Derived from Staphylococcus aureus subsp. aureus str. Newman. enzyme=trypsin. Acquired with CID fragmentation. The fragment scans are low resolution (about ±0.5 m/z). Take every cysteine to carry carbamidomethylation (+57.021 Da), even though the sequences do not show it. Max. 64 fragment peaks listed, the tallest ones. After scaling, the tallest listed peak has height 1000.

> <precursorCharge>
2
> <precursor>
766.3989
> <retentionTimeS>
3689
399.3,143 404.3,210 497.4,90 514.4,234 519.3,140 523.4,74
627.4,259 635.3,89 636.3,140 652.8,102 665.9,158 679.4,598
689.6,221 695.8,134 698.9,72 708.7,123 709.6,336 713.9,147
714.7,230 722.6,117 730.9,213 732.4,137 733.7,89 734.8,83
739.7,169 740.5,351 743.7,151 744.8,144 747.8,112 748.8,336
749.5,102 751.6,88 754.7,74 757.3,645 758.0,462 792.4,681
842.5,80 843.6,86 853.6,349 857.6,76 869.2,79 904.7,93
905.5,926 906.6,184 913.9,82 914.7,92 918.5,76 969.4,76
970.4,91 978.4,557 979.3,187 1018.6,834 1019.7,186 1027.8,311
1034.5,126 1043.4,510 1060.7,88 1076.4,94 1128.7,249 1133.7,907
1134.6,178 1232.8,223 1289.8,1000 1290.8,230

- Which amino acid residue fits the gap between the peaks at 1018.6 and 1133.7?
  Taking the difference yields 115.1, in agreement with aspartate (D), residue mass 115.0.

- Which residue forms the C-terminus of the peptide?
  Arginine (R).

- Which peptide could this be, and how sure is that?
  1) NKGVDILICDTAGR, probability 0.99

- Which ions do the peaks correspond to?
  1289.8 y12; 905.5 y8; 1133.7 y10; 1018.6 y9; 792.4 y7; 757.3 parent-H2O(2+); 679.4 y6; 740.5 b7; 853.6 b8; 709.6 y13(2+); 627.4 b6; 1128.7 b10; 514.4 b5; 1290.8 y12 13C; 1232.8 y11; 404.3 y4; 1019.7 y9 13C; 906.6 y8 13C; 1134.6 y10 13C; 399.3 b4; 519.3 y5; 497.4 b5-NH3

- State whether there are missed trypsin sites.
  The count is 1, after K2.

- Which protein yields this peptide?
  Signal recognition particle receptor FtsY (ftsY, A0A0H3KG31), residues 266 to 279.

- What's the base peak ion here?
  It is y12 at m/z 1289.8: the last 12 residues (GVDILICDTAGR), charge 1+.

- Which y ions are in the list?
  y4, y5, y6, y7, y8, y9, y10, y11, y12 and y13.